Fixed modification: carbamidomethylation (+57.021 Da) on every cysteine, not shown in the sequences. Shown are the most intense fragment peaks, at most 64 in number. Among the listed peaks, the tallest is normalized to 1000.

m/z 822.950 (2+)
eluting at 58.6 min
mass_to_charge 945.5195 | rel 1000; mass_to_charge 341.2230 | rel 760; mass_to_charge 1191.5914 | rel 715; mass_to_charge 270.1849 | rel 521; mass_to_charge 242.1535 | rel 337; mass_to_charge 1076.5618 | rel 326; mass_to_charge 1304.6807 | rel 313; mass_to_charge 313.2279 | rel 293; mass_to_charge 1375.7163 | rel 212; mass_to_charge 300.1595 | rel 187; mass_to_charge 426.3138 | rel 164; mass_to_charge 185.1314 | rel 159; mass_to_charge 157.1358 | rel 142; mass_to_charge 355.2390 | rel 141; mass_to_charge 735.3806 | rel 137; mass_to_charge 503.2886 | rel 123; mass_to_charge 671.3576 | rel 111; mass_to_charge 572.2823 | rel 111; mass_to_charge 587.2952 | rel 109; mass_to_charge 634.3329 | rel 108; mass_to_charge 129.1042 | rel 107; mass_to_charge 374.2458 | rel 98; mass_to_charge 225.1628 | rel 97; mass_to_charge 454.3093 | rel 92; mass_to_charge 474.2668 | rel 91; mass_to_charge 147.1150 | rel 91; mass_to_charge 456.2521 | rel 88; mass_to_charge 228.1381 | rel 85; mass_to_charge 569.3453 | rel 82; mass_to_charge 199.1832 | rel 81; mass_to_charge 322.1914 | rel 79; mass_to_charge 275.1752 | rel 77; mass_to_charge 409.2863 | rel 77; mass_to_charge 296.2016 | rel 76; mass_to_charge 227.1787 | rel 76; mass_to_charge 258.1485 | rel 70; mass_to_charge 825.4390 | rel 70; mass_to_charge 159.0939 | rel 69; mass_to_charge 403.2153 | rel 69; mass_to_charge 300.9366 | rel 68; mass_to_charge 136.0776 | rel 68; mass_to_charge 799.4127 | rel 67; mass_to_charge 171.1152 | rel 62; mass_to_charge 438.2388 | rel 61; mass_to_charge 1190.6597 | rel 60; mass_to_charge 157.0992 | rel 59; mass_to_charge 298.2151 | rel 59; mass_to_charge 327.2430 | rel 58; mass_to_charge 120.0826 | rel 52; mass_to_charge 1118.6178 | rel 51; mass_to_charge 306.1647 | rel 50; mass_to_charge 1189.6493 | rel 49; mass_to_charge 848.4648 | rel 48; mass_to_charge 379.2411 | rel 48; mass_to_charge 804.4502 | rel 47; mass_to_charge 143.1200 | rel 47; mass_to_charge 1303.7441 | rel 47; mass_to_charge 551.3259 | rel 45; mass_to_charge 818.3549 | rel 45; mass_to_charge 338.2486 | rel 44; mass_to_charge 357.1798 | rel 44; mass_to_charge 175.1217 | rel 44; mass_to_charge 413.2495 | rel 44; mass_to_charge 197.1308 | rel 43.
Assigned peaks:
- 147.1150: y1+ +K
- 275.1752: y2+ +Q
- 374.2458: y3+ +V
- 503.2886: y4+ +E
- 634.3329: y5+ +M
- 735.3806: y6+ +T
- 848.4648: y7+ +L
- 945.5195: y8+ +P
- 1076.5618: y9+ +M
- 1191.5914: y10+ +D
- 1304.6807: y11+ +I
- 1375.7163: y12+ +A
- 157.0992: b2+ +VG
- 270.1849: b3+ +I
- 341.2230: b4+ +A
- 454.3093: b5+ +I
- 258.1485: y2-NH3+
- 587.2952: y10-H2O++
- 551.3259: b6-H2O+
- 129.1042: a2+
- 313.2279: a4+
- 426.3138: a5+
- 143.1200: int GI-CO
- 157.1358: int IA-CO
- 171.1152: int GI
- 185.1314: int IA
- 228.1381: int VQ
- 242.1535: int GIA
- 298.2151: int IAI
- 300.1595: int AID
- 355.2390: int GIAI
- 357.1798: int EVQ
- 572.2823: int PLTME
Plausible peptides:
- VGIAIDMPLTMEVQK - secure
Chemical formula: C72H125N17O22S2
Theoretical neutral mass: 1643.8627 Da
Bond coverage: 13 of 14
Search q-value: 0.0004
From protein: DNA translocase FtsK (CKN69_01815, A0A7Z8D0D3)
Position in protein: 563-577
Protein's organism: Carnobacterium divergens
Measured neutral mass: 1643.885 Da

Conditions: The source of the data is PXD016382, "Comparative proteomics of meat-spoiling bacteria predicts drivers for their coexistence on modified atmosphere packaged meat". For digestion, trypsin was used. Data were collected with HCD fragmentation on Q Exactive HF-X.